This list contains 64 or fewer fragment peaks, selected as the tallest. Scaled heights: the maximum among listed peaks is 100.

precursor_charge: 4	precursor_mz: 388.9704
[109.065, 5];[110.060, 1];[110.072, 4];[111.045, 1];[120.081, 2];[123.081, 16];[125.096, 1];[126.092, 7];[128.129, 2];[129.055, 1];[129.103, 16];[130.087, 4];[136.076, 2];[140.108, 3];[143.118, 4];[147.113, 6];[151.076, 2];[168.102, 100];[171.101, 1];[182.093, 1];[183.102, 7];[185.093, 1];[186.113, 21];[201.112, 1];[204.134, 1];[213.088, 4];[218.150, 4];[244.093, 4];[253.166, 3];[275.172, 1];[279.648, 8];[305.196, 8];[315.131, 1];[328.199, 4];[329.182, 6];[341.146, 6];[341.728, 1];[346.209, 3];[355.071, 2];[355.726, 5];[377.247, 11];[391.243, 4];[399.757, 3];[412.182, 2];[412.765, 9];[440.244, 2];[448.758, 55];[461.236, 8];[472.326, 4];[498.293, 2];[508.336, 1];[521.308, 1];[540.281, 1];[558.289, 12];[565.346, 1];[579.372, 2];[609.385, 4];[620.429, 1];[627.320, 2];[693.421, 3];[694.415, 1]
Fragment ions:
448.758 b8++
129.103 y1-H2O
558.289 y5
279.648 y5++
461.236 y4
147.113 y1
341.146 int(PDQ)
329.182 y6++
355.726 b6++
130.087 y1-NH3
218.150 y2
391.243 b7++
328.199 y3-H2O
693.421 b6-NH3
253.166 b2-NH3
346.209 y3
412.182 int(PDQA)
440.244 b8-NH3++
498.293 b9++
579.372 b5-NH3
315.131 int(DQA)
508.336 b4-NH3
540.281 y5-H2O
Sequence: LRVRANADVPDQAK
Estimated probability: 0.99
Formula: C65H113N23O21
Monoisotopic mass: 1551.8481 Da
Intensity explained: 39%
Backbone bonds with an ion: 8 of 13
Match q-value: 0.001
Neutral mass: 1551.852 Da

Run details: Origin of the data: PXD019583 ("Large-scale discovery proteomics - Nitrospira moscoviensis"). The sample is from Nitrospira moscoviensis. Experimental condition: strain: M-1; genome: NZ_CP011801.1; material: cells; medium: NOB mineral salts medium with nitrite; setting: membrane bioreactor, steady state; extract: membrane protein fraction (DDM solubilised). Protease: trypsin. Instrument of acquisition: Q Exactive.